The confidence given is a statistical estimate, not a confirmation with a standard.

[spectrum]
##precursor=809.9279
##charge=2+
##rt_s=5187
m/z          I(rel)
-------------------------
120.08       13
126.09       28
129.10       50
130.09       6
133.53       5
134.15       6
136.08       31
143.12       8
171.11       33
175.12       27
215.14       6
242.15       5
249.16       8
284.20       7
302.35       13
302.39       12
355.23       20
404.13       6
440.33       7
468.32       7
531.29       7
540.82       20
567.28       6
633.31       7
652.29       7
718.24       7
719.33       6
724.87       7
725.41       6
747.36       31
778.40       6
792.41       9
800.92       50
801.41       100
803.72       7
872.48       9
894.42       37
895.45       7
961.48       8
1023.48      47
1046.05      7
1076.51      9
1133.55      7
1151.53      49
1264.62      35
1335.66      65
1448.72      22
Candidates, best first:
* [+42.0106]-KLALQEFSELNER: confident
Modifications: acetylation on the N-terminus
Chemical formula: C71H115N19O24
Precursor mass error: +3.1 ppm
Matched intensity: 67%
Protein's organism: Homo sapiens
Order taken from the database: S8-E9, L10-E12
Peak labels: 801.41 (parent-NH3(2+)); 1335.66 (y11); 800.92 (parent-H2O(2+)); 1151.53 (y9); 1023.48 (y8); 894.42 (y7); 1264.62 (y10); 171.11 (b1); 747.36 (y6); 175.12 (y1); 1448.72 (y12); 355.23 (b3); 120.08 (imm(F)); 872.48 (b7); 143.12 (a1); 284.20 (b2); 531.29 (y4); 468.32 (b4); 724.87 (y12(2+)); 440.33 (a4); 725.41 (b6)

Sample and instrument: The material is from Homo sapiens. Recorded for this sample: material: cultured breast cancer cells. Protein cleavage by trypsin. Fragmentation = HCD.